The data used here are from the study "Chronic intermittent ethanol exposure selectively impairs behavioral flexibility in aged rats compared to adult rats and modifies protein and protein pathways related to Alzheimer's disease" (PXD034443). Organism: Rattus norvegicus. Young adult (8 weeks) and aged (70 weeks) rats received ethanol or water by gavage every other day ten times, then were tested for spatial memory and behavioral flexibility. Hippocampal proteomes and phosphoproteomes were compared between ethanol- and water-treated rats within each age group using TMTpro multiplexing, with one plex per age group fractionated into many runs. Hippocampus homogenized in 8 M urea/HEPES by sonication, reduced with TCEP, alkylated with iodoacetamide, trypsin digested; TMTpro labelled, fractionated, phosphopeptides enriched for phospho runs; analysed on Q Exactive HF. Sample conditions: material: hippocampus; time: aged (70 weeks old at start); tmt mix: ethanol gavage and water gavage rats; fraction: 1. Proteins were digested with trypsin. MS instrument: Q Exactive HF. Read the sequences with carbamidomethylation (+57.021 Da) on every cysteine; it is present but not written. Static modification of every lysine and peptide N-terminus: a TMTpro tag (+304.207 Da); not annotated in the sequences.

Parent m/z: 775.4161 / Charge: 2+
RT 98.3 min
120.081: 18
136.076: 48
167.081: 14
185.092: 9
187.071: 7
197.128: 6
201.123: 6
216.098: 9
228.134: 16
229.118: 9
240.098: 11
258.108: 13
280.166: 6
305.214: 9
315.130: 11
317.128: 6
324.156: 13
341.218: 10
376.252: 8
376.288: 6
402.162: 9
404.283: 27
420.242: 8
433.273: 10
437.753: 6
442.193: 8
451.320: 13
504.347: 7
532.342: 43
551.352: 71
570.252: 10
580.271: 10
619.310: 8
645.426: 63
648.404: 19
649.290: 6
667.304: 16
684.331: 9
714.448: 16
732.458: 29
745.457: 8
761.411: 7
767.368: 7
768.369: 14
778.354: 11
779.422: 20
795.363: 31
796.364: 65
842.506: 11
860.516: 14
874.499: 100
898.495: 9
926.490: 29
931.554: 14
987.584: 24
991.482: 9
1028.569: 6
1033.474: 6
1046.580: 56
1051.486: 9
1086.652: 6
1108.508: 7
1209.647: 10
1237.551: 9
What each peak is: 120.08 -> F immonium, 305.21 -> cleaved tag, 317.13 -> y3-18, 324.16 -> int(PPE), 376.29 -> a1, 404.28 -> b1, 551.35 -> b2, 648.40 -> b3, 745.46 -> b4, 874.50 -> b5, 987.58 -> b6, 1086.65 -> b7
Leading candidate: VFPPEIVEQMG, confident, 99%
Monoisotopic mass: 1548.8183 Da
Mass error: -0.4 ppm
Matched intensity: 28%
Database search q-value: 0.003
From protein: Vesicle-fusing ATPase (Nsf, Q9QUL6)
Position in protein: 239-249
Taxon: Rattus norvegicus
Termini: one end was not made by the enzyme